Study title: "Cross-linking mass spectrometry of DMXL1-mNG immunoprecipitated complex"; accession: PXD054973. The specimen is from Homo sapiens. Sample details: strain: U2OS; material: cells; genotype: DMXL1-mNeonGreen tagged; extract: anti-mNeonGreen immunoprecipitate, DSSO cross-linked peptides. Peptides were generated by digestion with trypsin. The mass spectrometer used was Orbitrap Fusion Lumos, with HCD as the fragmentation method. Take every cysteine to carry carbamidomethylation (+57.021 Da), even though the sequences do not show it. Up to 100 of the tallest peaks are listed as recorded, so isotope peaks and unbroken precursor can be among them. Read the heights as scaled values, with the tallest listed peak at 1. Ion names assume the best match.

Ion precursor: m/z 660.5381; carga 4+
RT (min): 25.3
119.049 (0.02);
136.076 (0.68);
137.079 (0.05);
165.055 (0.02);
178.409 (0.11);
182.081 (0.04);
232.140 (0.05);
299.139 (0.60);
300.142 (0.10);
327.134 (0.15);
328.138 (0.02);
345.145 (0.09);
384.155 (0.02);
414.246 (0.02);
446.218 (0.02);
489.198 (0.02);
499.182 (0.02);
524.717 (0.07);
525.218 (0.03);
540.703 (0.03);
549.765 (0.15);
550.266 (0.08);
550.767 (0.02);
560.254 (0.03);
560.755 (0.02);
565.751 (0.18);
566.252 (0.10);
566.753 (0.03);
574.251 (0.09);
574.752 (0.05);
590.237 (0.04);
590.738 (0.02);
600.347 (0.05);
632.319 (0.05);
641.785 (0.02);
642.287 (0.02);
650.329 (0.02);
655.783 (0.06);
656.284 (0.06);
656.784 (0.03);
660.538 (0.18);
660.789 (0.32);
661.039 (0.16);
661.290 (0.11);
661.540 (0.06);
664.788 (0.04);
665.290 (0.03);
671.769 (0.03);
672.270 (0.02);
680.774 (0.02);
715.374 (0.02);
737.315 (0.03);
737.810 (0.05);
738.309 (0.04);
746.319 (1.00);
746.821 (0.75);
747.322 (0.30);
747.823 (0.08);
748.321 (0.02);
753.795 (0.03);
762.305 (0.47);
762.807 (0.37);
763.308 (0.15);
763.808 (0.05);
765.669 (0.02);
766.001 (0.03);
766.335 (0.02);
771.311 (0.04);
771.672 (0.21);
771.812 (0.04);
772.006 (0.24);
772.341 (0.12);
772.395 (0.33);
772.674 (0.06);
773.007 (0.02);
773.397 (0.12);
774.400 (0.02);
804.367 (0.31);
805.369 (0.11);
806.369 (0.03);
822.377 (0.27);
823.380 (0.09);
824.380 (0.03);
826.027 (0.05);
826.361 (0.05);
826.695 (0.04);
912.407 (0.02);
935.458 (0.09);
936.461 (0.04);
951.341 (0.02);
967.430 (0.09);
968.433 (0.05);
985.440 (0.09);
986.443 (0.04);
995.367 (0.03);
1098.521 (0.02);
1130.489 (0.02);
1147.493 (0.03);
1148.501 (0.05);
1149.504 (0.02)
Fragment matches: -
Top hit: not identified